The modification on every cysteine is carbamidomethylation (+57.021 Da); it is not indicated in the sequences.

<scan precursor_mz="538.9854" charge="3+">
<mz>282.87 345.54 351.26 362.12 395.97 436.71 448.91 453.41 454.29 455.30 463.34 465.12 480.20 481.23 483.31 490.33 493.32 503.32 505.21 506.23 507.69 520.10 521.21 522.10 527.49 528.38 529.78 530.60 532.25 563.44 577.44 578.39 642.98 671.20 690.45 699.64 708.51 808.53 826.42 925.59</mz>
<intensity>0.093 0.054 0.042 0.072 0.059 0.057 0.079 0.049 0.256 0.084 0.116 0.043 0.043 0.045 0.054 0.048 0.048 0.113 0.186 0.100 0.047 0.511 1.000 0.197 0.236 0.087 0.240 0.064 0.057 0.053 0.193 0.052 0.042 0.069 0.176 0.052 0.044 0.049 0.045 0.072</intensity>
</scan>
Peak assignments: y3 at 362.12; y4 at 490.33; y5 at 577.44; y6 at 690.45; b8 at 826.42; b9 at 925.59; b9^2 at 463.34; b10^2 at 520.10; b11^2 at 563.44; b8-H2O at 808.53; b9-H2O^2 at 454.29; y5 isotope at 578.39
Rank 1: LSIAQVLTVLSQSQK, 0.90
Modifications: none
Explained intensity: 33%
Bonds covered: 5 of 14
Protein: 60S ribosomal protein L35 (KP509_10G004300, A0A8T2TYK6)
Observed mass: 1613.934 Da

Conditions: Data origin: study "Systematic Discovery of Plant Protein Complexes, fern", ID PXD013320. Sample origin: Ceratopteris richardii. Recorded for this sample: run type: fraction series; material: frond extract; extract: native extract, size exclusion chromatography. The proteins underwent trypsin digestion. Data were collected on Orbitrap Fusion. Fragment tolerance: 0.5 m/z.